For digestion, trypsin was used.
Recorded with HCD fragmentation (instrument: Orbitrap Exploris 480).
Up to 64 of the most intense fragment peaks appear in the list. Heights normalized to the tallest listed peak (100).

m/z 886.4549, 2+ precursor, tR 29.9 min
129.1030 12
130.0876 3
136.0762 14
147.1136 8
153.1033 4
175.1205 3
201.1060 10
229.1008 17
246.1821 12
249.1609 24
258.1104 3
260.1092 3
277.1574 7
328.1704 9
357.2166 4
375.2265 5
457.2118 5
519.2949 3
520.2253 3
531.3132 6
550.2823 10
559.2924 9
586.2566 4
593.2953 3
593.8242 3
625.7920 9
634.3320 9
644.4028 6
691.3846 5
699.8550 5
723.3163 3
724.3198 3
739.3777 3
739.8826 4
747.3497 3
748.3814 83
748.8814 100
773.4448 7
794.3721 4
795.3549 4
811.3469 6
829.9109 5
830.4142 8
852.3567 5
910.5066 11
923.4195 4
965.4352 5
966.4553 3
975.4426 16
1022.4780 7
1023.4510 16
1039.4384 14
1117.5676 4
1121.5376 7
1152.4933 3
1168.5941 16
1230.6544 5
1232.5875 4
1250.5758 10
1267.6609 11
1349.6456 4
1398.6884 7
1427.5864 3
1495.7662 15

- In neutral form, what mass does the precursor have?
  Evaluating 2 × (m/z − 1.00728) gives 1770.895 Da.

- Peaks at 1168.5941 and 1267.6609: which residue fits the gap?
  A gap of 99.0668 fits valine (V), residue mass 99.0684.

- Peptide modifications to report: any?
  No, none to report.

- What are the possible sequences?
  LYPMVEEHELGVEVK [very high]

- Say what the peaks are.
  129.1030 = y1-H2O, 130.0876 = y1-NH3, 136.0762 = immonium Y, 147.1136 = y1, 201.1060 = PM-CO internal, 229.1008 = PM internal, 246.1821 = y2, 249.1609 = a2, 277.1574 = b2, 328.1704 = PMV internal, 357.2166 = y3-H2O, 375.2265 = y3, 457.2118 = PMVE internal, 531.3132 = y5, 586.2566 = PMVEE internal, 634.3320 = y11++, 644.4028 = y6, 699.8550 = y12++, 723.3163 = PMVEEH internal, 739.3777 = y13-H2O++, 739.8826 = y13-H2O++ 13C, 748.3814 = y13++, 748.8814 = y13++ 13C, 773.4448 = y7, 829.9109 = y14++, 830.4142 = y14++ 13C, 910.5066 = y8, 1168.5941 = y10, 1267.6609 = y11, 1398.6884 = y12, 1495.7662 = y13

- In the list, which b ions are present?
  b2.

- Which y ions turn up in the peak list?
  y1, y2, y3, y5, y6, y7, y8, y10, y11, y12, y13 and y14.